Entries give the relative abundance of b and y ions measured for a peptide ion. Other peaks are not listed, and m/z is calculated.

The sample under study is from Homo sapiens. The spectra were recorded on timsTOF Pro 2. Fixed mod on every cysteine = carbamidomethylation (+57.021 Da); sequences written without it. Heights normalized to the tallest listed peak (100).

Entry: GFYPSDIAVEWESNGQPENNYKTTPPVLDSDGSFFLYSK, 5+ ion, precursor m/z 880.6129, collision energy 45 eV
329.184 (54) (y5 2+)
446.234 (100) (y7 2+)
465.213 (30) (b4)
510.292 (47) (y4)
667.272 (68) (b6)
689.830 (90) (y12 2+)
780.356 (76) (b7)
804.429 (43) (y6)
836.417 (55) (y15 2+)
851.393 (88) (b8)
891.461 (65) (y7)
948.483 (85) (y8)
950.462 (10) (b9)
1001.512 (44) (y18 2+)
1063.510 (47) (y9)
1150.542 (27) (y10)
1265.568 (17) (y11)
1265.584 (53) (b11)
1394.626 (67) (b12)
1461.664 (56) (b26 2+)
1671.826 (25) (y15)

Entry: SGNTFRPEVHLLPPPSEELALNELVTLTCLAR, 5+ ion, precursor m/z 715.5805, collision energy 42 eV
620.318 (50) (y5)
733.403 (55) (y6)
760.374 (45) (b7)
773.412 (77) (b14 2+)
834.450 (49) (y7)
865.455 (100) (b16 2+)
889.416 (80) (b8)
929.976 (8) (b17 2+)
933.519 (34) (y8)
988.485 (69) (b9)
994.497 (76) (b18 2+)
1046.603 (10) (y9)
1051.039 (51) (b19 2+)
1351.712 (22) (b12)

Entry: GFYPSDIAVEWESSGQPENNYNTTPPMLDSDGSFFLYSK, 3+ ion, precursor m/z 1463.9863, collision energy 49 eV
780.356 (33) (b7)
803.877 (79) (y14 2+)
804.429 (21) (y6)
851.393 (73) (b8)
852.403 (100) (y15 2+)
891.461 (58) (y7)
948.483 (12) (y8)
950.462 (85) (b9)
953.451 (54) (y17 2+)
1383.124 (22) (y24 2+)
1805.801 (45) (y32 2+)

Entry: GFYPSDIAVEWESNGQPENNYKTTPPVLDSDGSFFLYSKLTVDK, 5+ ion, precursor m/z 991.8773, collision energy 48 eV
361.208 (81) (y3)
462.256 (48) (y4)
575.340 (70) (y5)
667.272 (73) (b6)
724.395 (52) (y12 2+)
752.906 (91) (y13 2+)
780.356 (40) (b7)
790.467 (34) (y7)
851.393 (100) (b8)
950.462 (56) (b9)
953.530 (80) (y8)
967.991 (63) (y17 2+)
1066.052 (52) (y19 2+)
1066.614 (66) (y9)
1079.504 (54) (b10)
1114.578 (10) (y20 2+)
1165.102 (10) (y21 2+)
1213.683 (22) (y10)
1215.626 (70) (y22 2+)
1265.584 (11) (b11)
1418.226 (9) (y25 2+)
1595.701 (40) (b14)
1619.832 (84) (y14)